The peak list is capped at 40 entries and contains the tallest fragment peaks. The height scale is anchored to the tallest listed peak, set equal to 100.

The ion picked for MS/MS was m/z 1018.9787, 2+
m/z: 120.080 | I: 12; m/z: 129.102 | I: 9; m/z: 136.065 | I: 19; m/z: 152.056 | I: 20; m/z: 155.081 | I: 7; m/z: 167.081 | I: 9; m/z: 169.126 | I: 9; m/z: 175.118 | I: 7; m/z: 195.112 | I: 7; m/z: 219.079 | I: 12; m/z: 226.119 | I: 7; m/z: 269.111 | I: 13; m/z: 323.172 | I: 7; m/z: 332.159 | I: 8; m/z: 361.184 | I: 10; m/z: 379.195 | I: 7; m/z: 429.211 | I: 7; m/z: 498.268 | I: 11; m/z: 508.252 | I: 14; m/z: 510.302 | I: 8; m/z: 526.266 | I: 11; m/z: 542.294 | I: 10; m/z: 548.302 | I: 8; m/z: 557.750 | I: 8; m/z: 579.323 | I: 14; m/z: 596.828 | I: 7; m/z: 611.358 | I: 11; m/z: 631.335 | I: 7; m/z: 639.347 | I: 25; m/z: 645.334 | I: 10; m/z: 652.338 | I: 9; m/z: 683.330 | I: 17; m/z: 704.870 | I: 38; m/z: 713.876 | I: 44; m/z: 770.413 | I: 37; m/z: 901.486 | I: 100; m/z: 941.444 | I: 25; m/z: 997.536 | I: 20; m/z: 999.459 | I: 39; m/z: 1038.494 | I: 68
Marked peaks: y(2) +SY at 269.111 | y(8) at 941.444 | y(9) +P at 1038.494 | b(5) at 510.302 | b(10) at 999.459 | b(6)-H3PO4 at 579.323 | b(10)-H3PO4 at 901.486 | b(12)-H3PO4²⁺ at 548.302 | b(13)-H3PO4²⁺ at 596.828 | b(15)-H3PO4²⁺ at 713.876 | b(16)-H3PO4²⁺ at 770.413 | internal-GP at 155.081 | internal-PP at 195.112 | internal-MS at 219.079 | internal-GPA at 226.119 | internal-PGPA at 323.172 | internal-PSF at 332.159 | internal-PPPS at 379.195 | internal-PPSF at 429.211 | internal-PPPSF at 526.266 | internal-PPSFI at 542.294 | internal-PPPSFI at 639.347 | immonium F at 120.080
Sequences that fit:
1) KQGPVS[Phospho]PGPAPPPSFIMSY 0.99
Calculated mass: 2035.9479 Da | Precursor mass error: -2.5 ppm | Cleavages seen: 4 of 18 | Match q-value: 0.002 | Organism: Homo sapiens | Neutral mass: 2035.943 Da

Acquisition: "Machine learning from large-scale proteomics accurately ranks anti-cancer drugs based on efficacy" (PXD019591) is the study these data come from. The sample is from Homo sapiens. Enzyme: trypsin. Instrument used: Q Exactive Plus.